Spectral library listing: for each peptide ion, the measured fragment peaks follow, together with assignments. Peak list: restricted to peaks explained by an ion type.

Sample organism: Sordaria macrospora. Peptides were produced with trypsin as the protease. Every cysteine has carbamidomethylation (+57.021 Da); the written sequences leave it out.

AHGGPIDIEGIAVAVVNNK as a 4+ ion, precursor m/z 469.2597
129.102 / 118 "y1-H2O"
209.103 / 209 "b2"
242.150 / 188 "internal GIA"
261.155 / 207 "y2"
266.124 / 54 "b3"
282.145 / 52 "internal IEG-H2O"
300.154 / 206 "internal IEG"
323.143 / 282 "b4"
358.169 / 137 "y3-NH3"
371.192 / 93 "internal EGIA"
375.198 / 414 "y3"
415.182 / 60 "internal DIEG"
420.198 / 212 "b5"
474.269 / 637 "y4"
533.281 / 164 "b6"
573.334 / 447 "y5"
627.350 / 53 "y6-NH3"
644.371 / 728 "y6"
648.311 / 999 "b7"
743.439 / 258 "y7"
761.391 / 166 "b8"
814.472 / 401 "y8"
929.456 / 67 "b10-H2O"
947.454 / 480 "b10"
984.576 / 55 "y10"
1131.576 / 71 "b12"
Certainty: confident

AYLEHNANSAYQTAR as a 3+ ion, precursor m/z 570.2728
136.076 / 999 "Imm-Y"
158.093 / 24 "y1-NH3"
175.119 / 163 "y1"
207.113 / 565 "a2"
235.107 / 188 "b2"
246.155 / 66 "y2"
252.109 / 56 "internal HN"
267.109 / 53 "internal EH"
292.128 / 49 "internal YQ"
319.666 / 32 "y5^2"
330.177 / 21 "b3-H2O"
347.204 / 252 "y3"
380.193 / 84 "internal LEH"
437.191 / 22 "internal HNAN"
457.255 / 68 "y4-H2O"
458.237 / 105 "y4-NH3"
475.262 / 461 "y4"
494.234 / 26 "internal LEHN"
500.725 / 20 "b9^2"
607.780 / 20 "y11-H2O^2"
608.274 / 35 "y11-NH3^2"
614.291 / 49 "b5"
616.795 / 81 "y11^2"
621.296 / 35 "y5-NH3"
638.326 / 964 "y5"
709.364 / 247 "y6"
728.333 / 88 "b6"
737.852 / 39 "y13^2"
796.392 / 280 "y7"
799.368 / 132 "b7"
893.407 / 19 "y8-NH3"
910.442 / 99 "y8"
913.417 / 86 "b8"
964.434 / 22 "y9-NH3"
981.475 / 109 "y9"
982.443 / 131 "b9-H2O"
983.425 / 50 "b9-NH3"
1000.444 / 67 "b9"
1053.471 / 65 "b10-H2O"
1054.452 / 50 "b10-NH3"
1071.483 / 59 "b10"
1077.504 / 23 "y10-H2O"
1078.484 / 52 "y10-NH3"
1095.521 / 142 "y10"
Certainty: confident

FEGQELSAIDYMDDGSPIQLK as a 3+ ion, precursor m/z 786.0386
173.128 / 146 "internal LS-CO"
183.149 / 113 "internal PI-CO"
201.123 / 64 "internal LS"
211.144 / 69 "internal PI"
229.118 / 93 "internal ID"
231.061 / 36 "internal DD"
249.123 / 127 "a2"
251.102 / 209 "internal DY-CO"
260.197 / 142 "y2"
277.117 / 174 "b2"
279.096 / 123 "internal DY"
315.129 / 75 "internal EGQ"
334.141 / 34 "b3"
339.202 / 264 "internal PIQ"
370.244 / 94 "y3-H2O"
371.230 / 88 "y3-NH3"
388.256 / 222 "y3"
410.138 / 48 "internal DYM"
452.285 / 61 "internal PIQL"
501.339 / 36 "y4"
591.240 / 43 "b5"
598.392 / 709 "y5"
685.419 / 123 "y6"
687.302 / 32 "b6-NH3"
704.323 / 111 "b6"
742.446 / 479 "y7"
773.341 / 58 "b7-H2O"
791.350 / 39 "b7"
844.375 / 145 "b8-H2O"
857.474 / 450 "y8"
862.387 / 288 "b8"
954.473 / 146 "y9-H2O"
958.435 / 55 "b9-NH3"
972.497 / 999 "y9"
975.483 / 65 "b9"
1085.512 / 43 "y10-H2O"
1090.500 / 353 "b10"
1103.542 / 350 "y10"
1266.595 / 71 "y11"
1381.621 / 52 "y12"
Certainty: confident

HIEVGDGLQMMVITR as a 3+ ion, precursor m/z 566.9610
143.118 / 36 "internal GL-CO"
171.113 / 31 "internal GL"
173.056 / 34 "internal GD"
175.119 / 195 "y1"
215.139 / 27 "internal IT"
223.156 / 112 "a2"
230.077 / 29 "internal GDG"
240.134 / 25 "b4^2"
251.151 / 151 "b2"
259.141 / 95 "y2-NH3"
263.087 / 38 "internal MM"
276.167 / 114 "y2"
362.180 / 71 "b3-H2O"
372.223 / 40 "y3-NH3"
380.194 / 91 "b3"
389.250 / 307 "y3"
479.261 / 146 "b4"
488.318 / 546 "y4"
536.283 / 75 "b5"
619.360 / 743 "y5"
633.299 / 49 "b6-H2O"
651.310 / 102 "b6"
680.336 / 69 "a7"
690.324 / 87 "b7-H2O"
708.331 / 999 "b7"
750.400 / 986 "y6"
803.401 / 30 "b8-H2O"
821.416 / 306 "b8"
860.451 / 144 "y7-H2O"
861.435 / 238 "y7-NH3"
878.460 / 435 "y7"
949.472 / 352 "b9"
1080.507 / 69 "b10"
1211.556 / 27 "b11"
Certainty: confident

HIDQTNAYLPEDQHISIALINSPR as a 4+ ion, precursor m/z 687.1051
199.108 / 18 "internal PE-CO"
223.155 / 50 "a2"
227.102 / 23 "internal PE"
251.150 / 66 "b2"
255.145 / 17 "y2-NH3"
272.171 / 34 "y2"
342.129 / 68 "internal PED"
349.151 / 14 "internal NAY"
355.168 / 47 "b6^2"
359.204 / 53 "y3"
366.176 / 17 "b3"
379.209 / 16 "internal QHI"
381.152 / 22 "internal DQH"
470.186 / 65 "internal PEDQ"
473.245 / 185 "y4"
494.237 / 74 "b4"
577.271 / 142 "b5-H2O"
586.332 / 165 "y5"
595.284 / 38 "b5"
607.246 / 224 "internal PEDQH"
691.316 / 122 "b6-H2O"
699.416 / 150 "y6"
709.324 / 217 "b6"
720.330 / 194 "internal PEDQHI"
732.398 / 14 "y13^2"
762.353 / 19 "b7-H2O"
763.337 / 62 "b13^2"
770.452 / 289 "y7"
780.363 / 944 "b7"
836.943 / 34 "y15-NH3^2"
883.541 / 122 "y8"
901.985 / 53 "y16^2"
925.419 / 14 "b8-H2O"
926.393 / 58 "b8-NH3"
943.429 / 478 "b8"
970.568 / 748 "y9"
1056.518 / 80 "b9"
1083.656 / 359 "y10"
1220.710 / 185 "y11"
1331.745 / 16 "y12-NH3"
1463.777 / 16 "y13"
1689.889 / 999 "y15"
Certainty: confident

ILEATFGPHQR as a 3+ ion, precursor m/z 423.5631
102.055 / 53 "Imm-E"
120.081 / 263 "Imm-F"
145.097 / 21 "internal AT-CO"
155.081 / 55 "internal GP"
173.092 / 154 "internal AT"
175.119 / 96 "y1"
183.077 / 77 "internal EA-H2O"
199.180 / 669 "a2"
201.087 / 103 "internal EA"
215.139 / 174 "internal LE-CO"
220.623 / 22 "y3^2"
221.128 / 123 "internal TF-CO"
227.175 / 194 "b2"
243.134 / 222 "internal LE"
249.124 / 28 "internal TF"
269.148 / 71 "y4^2"
284.124 / 125 "internal EAT-H2O"
286.150 / 11 "y2-NH3"
297.659 / 132 "y5^2"
302.132 / 74 "internal EAT"
303.177 / 156 "y2"
306.145 / 20 "internal TFG"
314.169 / 45 "internal LEA"
371.192 / 170 "y6^2"
403.198 / 39 "internal TFGP"
412.709 / 64 "y7-H2O^2"
440.234 / 67 "y3"
448.228 / 38 "y8-H2O^2"
457.233 / 132 "y8^2"
520.261 / 32 "y4-NH3"
537.289 / 452 "y4"
577.284 / 68 "y5-NH3"
594.310 / 999 "y5"
724.356 / 17 "y6-NH3"
741.379 / 619 "y6"
842.425 / 550 "y7"
913.464 / 334 "y8"
1024.497 / 308 "y9-H2O"
Certainty: confident